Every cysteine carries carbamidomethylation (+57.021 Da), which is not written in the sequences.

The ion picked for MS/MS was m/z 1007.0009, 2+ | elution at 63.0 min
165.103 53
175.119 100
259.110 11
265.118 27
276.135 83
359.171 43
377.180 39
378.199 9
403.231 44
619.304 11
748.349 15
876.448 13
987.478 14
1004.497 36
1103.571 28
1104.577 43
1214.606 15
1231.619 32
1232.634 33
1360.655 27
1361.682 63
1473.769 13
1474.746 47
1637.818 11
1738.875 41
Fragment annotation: 175.12 (y(1) +R), 403.23 (y(3) +ID), 619.30 (y(5) +TD), 748.35 (y(6) +E), 876.45 (y(7) +K), 1004.50 (y(8) +Q), 1103.57 (y(9) +V), 1231.62 (y(10) +Q), 1360.66 (y(11) +E), 1473.77 (y(12) +L), 276.14 (b(2) +FQ), 377.18 (b(3) +T), 987.48 (y(8)-NH3), 1214.61 (y(10)-NH3), 259.11 (b(2)-NH3), 359.17 (b(3)-H2O), 265.12 (int(TY)), 378.20 (int(TYL))
Candidate: FQTYLEQVQKETDIDR 99%
Precursor error: +1.1 ppm | Explained intensity: 66% | Bond coverage: 12 of 15 | Source protein: Leucine--tRNA ligase (leuS, A0A4Y4B777) | Order taken from the database: F1-Q2, T12-D13, I14-D15

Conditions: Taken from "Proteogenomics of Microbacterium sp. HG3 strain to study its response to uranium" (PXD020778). The sample originates from Microbacterium sp. Recorded for this sample: strain: HG3. Digestion: trypsin. The data come from Q Exactive HF.